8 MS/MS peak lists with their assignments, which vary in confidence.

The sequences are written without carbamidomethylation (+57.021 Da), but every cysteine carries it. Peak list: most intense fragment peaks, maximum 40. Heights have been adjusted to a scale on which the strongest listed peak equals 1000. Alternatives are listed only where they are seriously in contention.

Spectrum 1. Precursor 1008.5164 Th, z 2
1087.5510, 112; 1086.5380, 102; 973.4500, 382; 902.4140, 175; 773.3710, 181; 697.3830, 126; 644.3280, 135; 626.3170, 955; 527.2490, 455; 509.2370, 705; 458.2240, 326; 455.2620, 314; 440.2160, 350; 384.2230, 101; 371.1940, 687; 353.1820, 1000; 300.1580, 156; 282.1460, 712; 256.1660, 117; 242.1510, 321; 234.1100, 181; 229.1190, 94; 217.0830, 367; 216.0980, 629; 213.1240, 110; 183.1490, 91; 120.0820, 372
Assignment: (+27.99)-LASASSVEEALEIAQAALQS (strong, 90%)
Molecular formula: C85H142N22O34; Residues the ladder does not order: L1-A2, S6-V7, E12-L18, Q19-S20
Ion assignments:
1087.5510, 112 = unassigned; 1086.5380, 102 = b11; 973.4500, 382 = b10; 902.4140, 175 = b9; 773.3710, 181 = b8; 697.3830, 126 = unassigned; 644.3280, 135 = b7; 626.3170, 955 = b7-H2O; 527.2490, 455 = b6-H2O; 509.2370, 705 = unassigned; 458.2240, 326 = b5; 455.2620, 314 = unassigned; 440.2160, 350 = b5-H2O; 384.2230, 101 = internal-IAQA; 371.1940, 687 = b4; 353.1820, 1000 = b4-H2O; 300.1580, 156 = b3; 282.1460, 712 = b3-H2O; 256.1660, 117 = internal-AAL; 242.1510, 321 = internal-LQ; 234.1100, 181 = y2; 229.1190, 94 = internal-VE; 217.0830, 367 = y2-NH3; 216.0980, 629 = y2-H2O; 213.1240, 110 = b2; 183.1490, 91 = unassigned; 120.0820, 372 = unassigned

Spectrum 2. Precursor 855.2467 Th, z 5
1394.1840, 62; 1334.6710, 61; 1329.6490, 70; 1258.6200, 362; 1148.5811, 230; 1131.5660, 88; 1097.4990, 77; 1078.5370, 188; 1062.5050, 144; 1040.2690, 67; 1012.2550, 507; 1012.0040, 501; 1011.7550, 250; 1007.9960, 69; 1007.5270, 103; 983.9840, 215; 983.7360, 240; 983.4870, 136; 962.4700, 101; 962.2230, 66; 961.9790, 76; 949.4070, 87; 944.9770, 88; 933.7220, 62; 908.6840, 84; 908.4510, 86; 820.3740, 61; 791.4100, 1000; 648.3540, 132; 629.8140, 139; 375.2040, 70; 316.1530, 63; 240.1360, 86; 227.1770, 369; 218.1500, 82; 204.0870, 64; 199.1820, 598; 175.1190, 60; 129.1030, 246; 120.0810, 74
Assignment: IILSDVTLENKKEEDTTGKPEEVSVEKPVIEEDQTEAK at M+2 (weak, 60%)
Ion assignments:
1394.1840, 62 = y25²⁺; 1334.6710, 61 = unassigned; 1329.6490, 70 = y24²⁺; 1258.6200, 362 = y11; 1148.5811, 230 = unassigned; 1131.5660, 88 = unassigned; 1097.4990, 77 = unassigned; 1078.5370, 188 = y19²⁺; 1062.5050, 144 = y9; 1040.2690, 67 = unassigned; 1012.2550, 507 = unassigned; 1012.0040, 501 = unassigned; 1011.7550, 250 = unassigned; 1007.9960, 69 = unassigned; 1007.5270, 103 = unassigned; 983.9840, 215 = unassigned; 983.7360, 240 = unassigned; 983.4870, 136 = unassigned; 962.4700, 101 = unassigned; 962.2230, 66 = unassigned; 961.9790, 76 = unassigned; 949.4070, 87 = y8; 944.9770, 88 = unassigned; 933.7220, 62 = unassigned; 908.6840, 84 = unassigned; 908.4510, 86 = unassigned; 820.3740, 61 = y7; 791.4100, 1000 = unassigned; 648.3540, 132 = unassigned; 629.8140, 139 = y11²⁺; 375.2040, 70 = unassigned; 316.1530, 63 = internal-LSD; 240.1360, 86 = unassigned; 227.1770, 369 = b2; 218.1500, 82 = y2; 204.0870, 64 = unassigned; 199.1820, 598 = a2; 175.1190, 60 = unassigned; 129.1030, 246 = y1-H2O; 120.0810, 74 = unassigned

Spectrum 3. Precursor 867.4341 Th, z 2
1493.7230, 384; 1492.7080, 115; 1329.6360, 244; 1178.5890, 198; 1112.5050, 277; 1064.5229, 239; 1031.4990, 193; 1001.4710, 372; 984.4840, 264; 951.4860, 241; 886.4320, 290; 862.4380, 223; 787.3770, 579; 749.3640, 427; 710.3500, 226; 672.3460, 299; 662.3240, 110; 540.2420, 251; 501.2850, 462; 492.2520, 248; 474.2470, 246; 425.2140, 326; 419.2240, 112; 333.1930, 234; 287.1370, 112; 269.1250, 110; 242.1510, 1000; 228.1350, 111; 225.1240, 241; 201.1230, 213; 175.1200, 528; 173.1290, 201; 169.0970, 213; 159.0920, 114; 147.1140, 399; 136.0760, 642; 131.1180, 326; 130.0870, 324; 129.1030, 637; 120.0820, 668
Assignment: LQYSLQDVN(+0.98)GNPAWK (very strong, 98%)
Molecular formula: C78H116N20O25; Residues the ladder does not order: L1-Q2, L5-Q6, G10-N11, P12-A13
Ion assignments:
1493.7230, 384 = unassigned; 1492.7080, 115 = y13; 1329.6360, 244 = y12; 1178.5890, 198 = unassigned; 1112.5050, 277 = y10-NH3; 1064.5229, 239 = unassigned; 1031.4990, 193 = unassigned; 1001.4710, 372 = y9; 984.4840, 264 = unassigned; 951.4860, 241 = unassigned; 886.4320, 290 = y8; 862.4380, 223 = unassigned; 787.3770, 579 = y7; 749.3640, 427 = unassigned; 710.3500, 226 = unassigned; 672.3460, 299 = y6; 662.3240, 110 = unassigned; 540.2420, 251 = unassigned; 501.2850, 462 = y4; 492.2520, 248 = b4; 474.2470, 246 = unassigned; 425.2140, 326 = unassigned; 419.2240, 112 = unassigned; 333.1930, 234 = y2; 287.1370, 112 = unassigned; 269.1250, 110 = internal-GNP; 242.1510, 1000 = b2; 228.1350, 111 = unassigned; 225.1240, 241 = b2-NH3; 201.1230, 213 = internal-SL; 175.1200, 528 = unassigned; 173.1290, 201 = internal-SL-CO; 169.0970, 213 = internal-PA; 159.0920, 114 = Imm-W; 147.1140, 399 = y1; 136.0760, 642 = Imm-Y; 131.1180, 326 = unassigned; 130.0870, 324 = y1-NH3; 129.1030, 637 = y1-H2O; 120.0820, 668 = unassigned

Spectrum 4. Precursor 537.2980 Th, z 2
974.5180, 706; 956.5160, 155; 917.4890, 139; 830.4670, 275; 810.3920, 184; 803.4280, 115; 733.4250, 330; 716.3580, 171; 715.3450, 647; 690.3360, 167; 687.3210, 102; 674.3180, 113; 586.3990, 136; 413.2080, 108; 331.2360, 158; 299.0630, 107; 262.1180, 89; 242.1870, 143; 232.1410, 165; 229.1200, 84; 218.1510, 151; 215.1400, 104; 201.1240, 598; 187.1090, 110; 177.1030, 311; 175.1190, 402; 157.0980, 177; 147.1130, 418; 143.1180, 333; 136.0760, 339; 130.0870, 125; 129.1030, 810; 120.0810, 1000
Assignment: VGSS(+27.99)EAALLAK (strong, 85%)
Molecular formula: C46H80N12O17; Residues the ladder does not order: S4-E5, A6-L8
Ion assignments:
974.5180, 706 = y10; 956.5160, 155 = y10-H2O; 917.4890, 139 = y9; 830.4670, 275 = y8; 810.3920, 184 = unassigned; 803.4280, 115 = unassigned; 733.4250, 330 = unassigned; 716.3580, 171 = unassigned; 715.3450, 647 = unassigned; 690.3360, 167 = unassigned; 687.3210, 102 = unassigned; 674.3180, 113 = unassigned; 586.3990, 136 = y6; 413.2080, 108 = unassigned; 331.2360, 158 = y3; 299.0630, 107 = unassigned; 262.1180, 89 = unassigned; 242.1870, 143 = unassigned; 232.1410, 165 = unassigned; 229.1200, 84 = unassigned; 218.1510, 151 = y2; 215.1400, 104 = unassigned; 201.1240, 598 = y2-NH3; 187.1090, 110 = unassigned; 177.1030, 311 = unassigned; 175.1190, 402 = unassigned; 157.0980, 177 = b2; 147.1130, 418 = y1; 143.1180, 333 = unassigned; 136.0760, 339 = unassigned; 130.0870, 125 = y1-NH3; 129.1030, 810 = a2; 120.0810, 1000 = unassigned

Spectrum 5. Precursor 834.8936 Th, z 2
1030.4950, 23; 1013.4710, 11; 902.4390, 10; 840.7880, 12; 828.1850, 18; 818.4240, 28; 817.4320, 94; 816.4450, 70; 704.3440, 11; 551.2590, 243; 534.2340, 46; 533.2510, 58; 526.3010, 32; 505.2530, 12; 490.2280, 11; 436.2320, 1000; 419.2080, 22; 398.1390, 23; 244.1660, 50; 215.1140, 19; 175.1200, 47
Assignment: SYM(+15.99)LQQFDNPANPK (strong, 90%)
Molecular formula: C73H109N19O24S; Organism: Arabidopsis thaliana; Residues the ladder does not order: S1-M3, L4-Q5, F7-N9, P10-N12, P13-K14
Ion assignments:
1030.4950, 23 = y9; 1013.4710, 11 = y9-NH3; 902.4390, 10 = y8; 840.7880, 12 = unassigned; 828.1850, 18 = unassigned; 818.4240, 28 = unassigned; 817.4320, 94 = unassigned; 816.4450, 70 = unassigned; 704.3440, 11 = unassigned; 551.2590, 243 = unassigned; 534.2340, 46 = unassigned; 533.2510, 58 = unassigned; 526.3010, 32 = y5; 505.2530, 12 = unassigned; 490.2280, 11 = unassigned; 436.2320, 1000 = unassigned; 419.2080, 22 = unassigned; 398.1390, 23 = b3; 244.1660, 50 = y2; 215.1140, 19 = unassigned; 175.1200, 47 = unassigned

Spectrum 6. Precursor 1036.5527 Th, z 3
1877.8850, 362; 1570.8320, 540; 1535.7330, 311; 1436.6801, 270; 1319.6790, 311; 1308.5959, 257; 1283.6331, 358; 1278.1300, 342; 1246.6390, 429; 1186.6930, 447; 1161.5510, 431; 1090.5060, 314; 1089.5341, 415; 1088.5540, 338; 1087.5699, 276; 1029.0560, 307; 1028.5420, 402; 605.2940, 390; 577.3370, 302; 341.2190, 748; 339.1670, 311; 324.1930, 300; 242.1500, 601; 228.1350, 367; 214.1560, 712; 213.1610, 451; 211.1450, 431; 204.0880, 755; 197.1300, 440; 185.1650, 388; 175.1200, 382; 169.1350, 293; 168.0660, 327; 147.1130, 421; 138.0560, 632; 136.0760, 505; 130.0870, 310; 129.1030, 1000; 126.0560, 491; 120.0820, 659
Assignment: QIVLVGSM(+15.99)GGTNINHPLNSIGNANILVW(+31.99)K (very weak, 35%)
Ion assignments:
1877.8850, 362 = unassigned; 1570.8320, 540 = b16-CH4SO; 1535.7330, 311 = unassigned; 1436.6801, 270 = unassigned; 1319.6790, 311 = unassigned; 1308.5959, 257 = unassigned; 1283.6331, 358 = unassigned; 1278.1300, 342 = y24²⁺; 1246.6390, 429 = unassigned; 1186.6930, 447 = unassigned; 1161.5510, 431 = unassigned; 1090.5060, 314 = unassigned; 1089.5341, 415 = unassigned; 1088.5540, 338 = unassigned; 1087.5699, 276 = unassigned; 1029.0560, 307 = unassigned; 1028.5420, 402 = unassigned; 605.2940, 390 = unassigned; 577.3370, 302 = y4; 341.2190, 748 = b3; 339.1670, 311 = unassigned; 324.1930, 300 = b3-NH3; 242.1500, 601 = b2; 228.1350, 367 = unassigned; 214.1560, 712 = a2; 213.1610, 451 = unassigned; 211.1450, 431 = unassigned; 204.0880, 755 = unassigned; 197.1300, 440 = unassigned; 185.1650, 388 = unassigned; 175.1200, 382 = unassigned; 169.1350, 293 = unassigned; 168.0660, 327 = unassigned; 147.1130, 421 = y1; 138.0560, 632 = unassigned; 136.0760, 505 = unassigned; 130.0870, 310 = y1-NH3; 129.1030, 1000 = y1-H2O; 126.0560, 491 = unassigned; 120.0820, 659 = unassigned

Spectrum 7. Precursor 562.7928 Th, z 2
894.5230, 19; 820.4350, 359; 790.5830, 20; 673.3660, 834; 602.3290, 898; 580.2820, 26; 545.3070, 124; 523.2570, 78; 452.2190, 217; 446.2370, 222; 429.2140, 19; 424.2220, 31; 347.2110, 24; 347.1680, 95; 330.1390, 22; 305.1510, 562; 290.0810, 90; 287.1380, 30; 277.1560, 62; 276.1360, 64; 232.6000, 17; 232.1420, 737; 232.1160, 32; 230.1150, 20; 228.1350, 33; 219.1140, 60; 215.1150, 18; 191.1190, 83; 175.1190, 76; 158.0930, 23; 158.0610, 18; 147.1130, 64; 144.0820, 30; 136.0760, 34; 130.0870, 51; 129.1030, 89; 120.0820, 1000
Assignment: (+27.99)-YLFAGVVDGR (strong, 90%)
Molecular formula: C52H77N13O15; Residues the ladder does not order: Y1-L2
Ion assignments:
894.5230, 19 = unassigned; 820.4350, 359 = y8; 790.5830, 20 = unassigned; 673.3660, 834 = y7; 602.3290, 898 = y6; 580.2820, 26 = b5; 545.3070, 124 = y5; 523.2570, 78 = b4; 452.2190, 217 = b3; 446.2370, 222 = y4; 429.2140, 19 = y4-NH3; 424.2220, 31 = a3; 347.2110, 24 = unassigned; 347.1680, 95 = y3; 330.1390, 22 = y3-NH3; 305.1510, 562 = b2; 290.0810, 90 = unassigned; 287.1380, 30 = b2-H2O; 277.1560, 62 = a2; 276.1360, 64 = internal-FAG; 232.6000, 17 = unassigned; 232.1420, 737 = y2; 232.1160, 32 = unassigned; 230.1150, 20 = unassigned; 228.1350, 33 = internal-AGV; 219.1140, 60 = internal-FA; 215.1150, 18 = y2-NH3; 191.1190, 83 = internal-FA-CO; 175.1190, 76 = y1; 158.0930, 23 = y1-NH3; 158.0610, 18 = unassigned; 147.1130, 64 = unassigned; 144.0820, 30 = unassigned; 136.0760, 34 = Imm-Y; 130.0870, 51 = unassigned; 129.1030, 89 = unassigned; 120.0820, 1000 = Imm-F

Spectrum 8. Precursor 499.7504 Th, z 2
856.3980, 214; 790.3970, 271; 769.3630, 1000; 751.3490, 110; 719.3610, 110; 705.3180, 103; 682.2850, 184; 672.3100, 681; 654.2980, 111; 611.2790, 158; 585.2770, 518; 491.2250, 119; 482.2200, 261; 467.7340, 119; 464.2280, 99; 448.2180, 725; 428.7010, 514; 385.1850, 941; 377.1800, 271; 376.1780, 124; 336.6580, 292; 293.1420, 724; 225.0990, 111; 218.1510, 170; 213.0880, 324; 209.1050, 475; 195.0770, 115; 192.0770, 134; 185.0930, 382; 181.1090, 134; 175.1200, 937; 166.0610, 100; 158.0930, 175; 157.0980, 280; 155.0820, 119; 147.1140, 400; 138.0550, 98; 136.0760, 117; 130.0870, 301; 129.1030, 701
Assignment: AHAS(+27.99)TEGVAK (moderate, 70%) / AHAST(+27.99)EGVAK (very weak, 20%)
The peaks do not settle the modification site.
Ion assignments for the leading candidate:
856.3980, 214 = unassigned; 790.3970, 271 = y8; 769.3630, 1000 = unassigned; 751.3490, 110 = unassigned; 719.3610, 110 = y7; 705.3180, 103 = unassigned; 682.2850, 184 = b7; 672.3100, 681 = unassigned; 654.2980, 111 = unassigned; 611.2790, 158 = unassigned; 585.2770, 518 = unassigned; 491.2250, 119 = unassigned; 482.2200, 261 = unassigned; 467.7340, 119 = unassigned; 464.2280, 99 = y9²⁺; 448.2180, 725 = unassigned; 428.7010, 514 = unassigned; 385.1850, 941 = unassigned; 377.1800, 271 = unassigned; 376.1780, 124 = unassigned; 336.6580, 292 = unassigned; 293.1420, 724 = unassigned; 225.0990, 111 = unassigned; 218.1510, 170 = y2; 213.0880, 324 = unassigned; 209.1050, 475 = b2; 195.0770, 115 = unassigned; 192.0770, 134 = unassigned; 185.0930, 382 = unassigned; 181.1090, 134 = a2; 175.1200, 937 = unassigned; 166.0610, 100 = unassigned; 158.0930, 175 = unassigned; 157.0980, 280 = unassigned; 155.0820, 119 = unassigned; 147.1140, 400 = y1; 138.0550, 98 = unassigned; 136.0760, 117 = unassigned; 130.0870, 301 = y1-NH3; 129.1030, 701 = y1-H2O

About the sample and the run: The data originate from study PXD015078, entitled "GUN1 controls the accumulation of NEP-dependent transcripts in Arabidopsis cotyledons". The sample was taken from Arabidopsis thaliana. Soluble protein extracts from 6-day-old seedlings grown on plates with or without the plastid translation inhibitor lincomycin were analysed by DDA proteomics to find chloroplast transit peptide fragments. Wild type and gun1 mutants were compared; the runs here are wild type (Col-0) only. The protease used was trypsin. Spectrometer: Q Exactive.